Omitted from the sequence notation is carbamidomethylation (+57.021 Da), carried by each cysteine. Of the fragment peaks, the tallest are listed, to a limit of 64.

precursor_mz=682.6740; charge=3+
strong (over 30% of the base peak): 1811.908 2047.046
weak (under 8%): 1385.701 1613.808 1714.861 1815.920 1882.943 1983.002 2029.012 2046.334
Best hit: YAPTEVGLHEM[Oxidation]HIK[hydroxyisobutyryl]YR - speculative, 30%
Labelled peaks: y10 1385.701; y12 1613.808; y13 1714.861; y14 1811.908; y15 1882.943

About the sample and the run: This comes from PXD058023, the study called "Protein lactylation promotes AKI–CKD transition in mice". Biological source: Mus musculus. Sample details: material: kidney. Digest: trypsin. Acquisition was done on timsTOF Pro. The peak lists were processed by MaxQuant, which moves fragments of known charge to their 1+ m/z.